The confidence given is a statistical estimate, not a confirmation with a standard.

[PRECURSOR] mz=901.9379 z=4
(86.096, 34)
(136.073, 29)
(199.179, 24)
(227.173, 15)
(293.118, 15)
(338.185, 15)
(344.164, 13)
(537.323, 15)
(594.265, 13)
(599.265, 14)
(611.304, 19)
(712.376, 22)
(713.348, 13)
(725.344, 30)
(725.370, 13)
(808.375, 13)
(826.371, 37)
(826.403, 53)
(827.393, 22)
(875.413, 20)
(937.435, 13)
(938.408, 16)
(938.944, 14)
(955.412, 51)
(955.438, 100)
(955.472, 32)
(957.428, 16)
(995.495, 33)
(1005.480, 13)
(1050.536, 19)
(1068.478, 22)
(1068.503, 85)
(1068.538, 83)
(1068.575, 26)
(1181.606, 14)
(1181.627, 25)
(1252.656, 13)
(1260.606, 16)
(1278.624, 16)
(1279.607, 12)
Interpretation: LLGGQTSYQSAGDPKEDELYEAAIIETNC(cam)IYR - 0.90
Calculated mass: 3603.7039 Da; Mass error: +5.2 ppm; Backbone bonds with an ion: 12 of 31; Species: Homo sapiens; Stretches of unproven order: G3-D13, P14-E18, Y20-A22, C29-I30, Y31-R32
Annotation:
- 86.096: L/I immonium
- 136.073: Y immonium
- 199.179: a2
- 227.173: b2
- 293.118: int(YE)
- 338.185: y2
- 594.265: y4-NH3
- 611.304: y4
- 725.344: y5
- 808.375: y6-H2O
- 826.403: y6
- 937.435: y7-H2O
- 938.408: y7-NH3
- 938.944: b18 2+
- 955.438: y7
- 995.495: b19 2+
- 1068.503: y8
- 1181.606: y9
- 1252.656: y10
- 1260.606: b13-H2O
- 1278.624: b13

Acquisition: The material is from Homo sapiens. The peptides result from digestion with trypsin. The instrument was TripleTOF 5600.